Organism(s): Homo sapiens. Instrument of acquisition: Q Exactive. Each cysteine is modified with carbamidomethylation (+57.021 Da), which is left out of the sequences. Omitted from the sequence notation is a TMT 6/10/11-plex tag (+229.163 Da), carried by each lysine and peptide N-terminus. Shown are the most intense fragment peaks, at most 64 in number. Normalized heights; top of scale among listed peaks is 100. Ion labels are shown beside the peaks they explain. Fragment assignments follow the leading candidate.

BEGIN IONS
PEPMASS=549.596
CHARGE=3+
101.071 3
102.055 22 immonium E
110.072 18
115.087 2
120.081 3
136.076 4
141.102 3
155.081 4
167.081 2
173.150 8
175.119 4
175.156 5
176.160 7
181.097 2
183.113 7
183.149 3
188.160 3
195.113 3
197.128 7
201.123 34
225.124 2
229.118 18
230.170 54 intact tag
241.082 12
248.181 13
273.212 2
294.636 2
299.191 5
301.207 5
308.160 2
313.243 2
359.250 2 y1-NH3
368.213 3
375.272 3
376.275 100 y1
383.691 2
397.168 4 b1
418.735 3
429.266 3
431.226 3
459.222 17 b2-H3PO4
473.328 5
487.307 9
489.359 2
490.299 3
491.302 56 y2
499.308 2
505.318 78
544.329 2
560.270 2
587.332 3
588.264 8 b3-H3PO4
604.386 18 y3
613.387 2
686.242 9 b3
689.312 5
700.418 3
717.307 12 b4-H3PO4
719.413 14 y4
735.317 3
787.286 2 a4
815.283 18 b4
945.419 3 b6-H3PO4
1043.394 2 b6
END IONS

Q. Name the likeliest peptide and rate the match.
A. S(+79.97)CEEIDLDK - secure, 99%

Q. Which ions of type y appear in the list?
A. y1, y2, y3 and y4.

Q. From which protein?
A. Lysine-rich coiled-coil protein 1 (KRCC1, Q9NPI7), residues 183 to 191.

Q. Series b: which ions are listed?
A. b1, b3, b4 and b6.